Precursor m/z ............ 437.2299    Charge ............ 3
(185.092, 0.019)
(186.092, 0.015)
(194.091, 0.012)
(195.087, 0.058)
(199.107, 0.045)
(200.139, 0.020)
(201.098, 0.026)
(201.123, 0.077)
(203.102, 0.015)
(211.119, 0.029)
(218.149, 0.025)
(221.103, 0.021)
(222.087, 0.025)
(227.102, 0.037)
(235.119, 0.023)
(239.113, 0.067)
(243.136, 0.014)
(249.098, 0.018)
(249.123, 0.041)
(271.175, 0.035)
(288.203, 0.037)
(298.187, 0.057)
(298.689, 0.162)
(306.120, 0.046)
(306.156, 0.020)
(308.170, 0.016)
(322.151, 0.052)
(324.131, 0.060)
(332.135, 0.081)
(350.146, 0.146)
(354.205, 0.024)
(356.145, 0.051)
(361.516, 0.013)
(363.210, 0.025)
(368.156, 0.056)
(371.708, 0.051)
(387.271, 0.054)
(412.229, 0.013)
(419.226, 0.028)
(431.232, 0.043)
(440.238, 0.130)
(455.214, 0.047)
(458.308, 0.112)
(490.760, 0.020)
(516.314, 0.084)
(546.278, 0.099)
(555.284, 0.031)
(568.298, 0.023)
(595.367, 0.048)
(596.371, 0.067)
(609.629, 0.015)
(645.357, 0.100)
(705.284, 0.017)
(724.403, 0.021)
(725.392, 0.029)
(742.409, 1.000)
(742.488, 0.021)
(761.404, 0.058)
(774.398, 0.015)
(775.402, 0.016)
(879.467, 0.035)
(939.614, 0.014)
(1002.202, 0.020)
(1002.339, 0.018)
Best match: SIETHPEEVIR (near certain)
PTMs: none; Molecular formula: C56H92N16O20; Calculated monoisotopic mass: 1308.6674 Da; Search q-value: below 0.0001; From protein: Polymerase/histidinol phosphatase N-terminal domain-containing protein (CT0328, Q8KFJ8); Position in protein: 179-189; Protein's organism: Chlorobaculum tepidum
Fragment assignments: y2 at 288.203; y3 at 387.271; y4 at 516.314; y5 at 645.357; y6 at 742.409; y6(2+) at 371.708; y7 at 879.467; y7(2+) at 440.238; y8(2+) at 490.760; y9(2+) at 555.284; b2 at 201.123; y2-NH3 at 271.175; y6-H2O at 724.403; y9-H2O(2+) at 546.278; internal PE-CO at 199.107; internal TH-CO at 211.119; internal TH-H2O at 221.103; internal PE at 227.102; internal HP at 235.119; internal TH at 239.113; internal IE at 243.136; internal ETH-H2O at 350.146; internal PEE at 356.145; internal ETH at 368.156; internal PEEV at 455.214; internal PEEVI at 568.298

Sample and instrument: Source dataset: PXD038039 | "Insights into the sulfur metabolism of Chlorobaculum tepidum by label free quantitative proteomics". The specimen is from Chlorobaculum tepidum TLS. Recorded for this sample: material: whole cell lysate; time: 40 hours post incubation. Cleavage enzyme: trypsin. Tandem mass spectra were obtained by HCD.